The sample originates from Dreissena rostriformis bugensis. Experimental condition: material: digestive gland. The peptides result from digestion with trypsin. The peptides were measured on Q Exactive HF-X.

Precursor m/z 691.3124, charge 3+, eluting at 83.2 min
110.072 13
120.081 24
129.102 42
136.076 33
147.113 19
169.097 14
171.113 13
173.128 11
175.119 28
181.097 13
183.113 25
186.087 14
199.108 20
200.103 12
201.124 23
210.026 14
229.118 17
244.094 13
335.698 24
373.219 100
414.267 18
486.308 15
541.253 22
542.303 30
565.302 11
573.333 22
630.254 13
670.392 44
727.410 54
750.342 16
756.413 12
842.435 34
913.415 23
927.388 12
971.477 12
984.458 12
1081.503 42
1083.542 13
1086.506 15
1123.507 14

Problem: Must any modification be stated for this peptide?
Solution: Negative.

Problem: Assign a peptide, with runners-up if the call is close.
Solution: IDPTMGQDQDEDGPSLPTR, probability 99%

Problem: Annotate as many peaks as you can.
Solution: 175.119: y1 | 373.219: y3 | 486.308: y4 | 573.333: y5 | 670.392: y6 | 335.698: y6(2+) | 727.410: y7 | 842.435: y8 | 971.477: y9 | 1086.506: y10 | 229.118: b2 | 201.124: a2 | 171.113: internal PT-CO | 181.097: internal PT-H2O | 186.087: internal GQ | 199.108: internal PT | 244.094: internal QD | 630.254: internal PTMGQD

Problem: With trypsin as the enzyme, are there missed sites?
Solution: No missed sites.

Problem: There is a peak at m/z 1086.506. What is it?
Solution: That peak, m/z 1086.506, is y10: the last 10 residues (DEDGPSLPTR), charge 1+.

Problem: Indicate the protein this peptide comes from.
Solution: Protein RER1 (DPMN_123157, A0A9D4JSR7, Dreissena polymorpha), residues 82 to 100.